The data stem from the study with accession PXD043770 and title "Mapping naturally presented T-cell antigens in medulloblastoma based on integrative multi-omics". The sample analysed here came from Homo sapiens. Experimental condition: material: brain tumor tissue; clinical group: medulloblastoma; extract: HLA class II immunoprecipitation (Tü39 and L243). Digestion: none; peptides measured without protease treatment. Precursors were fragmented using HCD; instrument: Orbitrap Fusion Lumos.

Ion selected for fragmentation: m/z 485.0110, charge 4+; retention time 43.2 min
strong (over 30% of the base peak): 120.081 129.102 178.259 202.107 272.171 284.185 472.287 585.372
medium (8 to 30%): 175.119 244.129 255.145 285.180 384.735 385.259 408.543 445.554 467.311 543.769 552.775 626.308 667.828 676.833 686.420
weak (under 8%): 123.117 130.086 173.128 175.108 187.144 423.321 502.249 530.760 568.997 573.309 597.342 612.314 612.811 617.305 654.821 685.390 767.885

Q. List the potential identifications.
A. TTKDTYRHTFTLSLPR
Posterior probability: 0.99

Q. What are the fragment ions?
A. 472.287 y4, 284.185 y5-H2O++, 272.171 y2, 585.372 y5, 120.081 Imm-F, 667.828 b11-H2O++, 676.833 b11++, 686.420 y6, 626.308 b10++, 552.775 b9++, 244.129 internal-KD, 543.769 b9-H2O++, 255.145 y2-NH3, 385.259 y3, 175.119 y1, 767.885 b13-H2O++, 617.305 b10-H2O++, 502.249 b8++, 175.108 a2

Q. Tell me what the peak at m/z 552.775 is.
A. m/z 552.775 corresponds to b9++, i.e. the first 9 residues (TTKDTYRHT), charge 2+.

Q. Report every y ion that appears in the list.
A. y1, y2, y3, y4, y5 and y6.

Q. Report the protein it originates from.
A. Macrophage colony-stimulating factor 1 receptor (CSF1R, P07333), residues 355 to 370.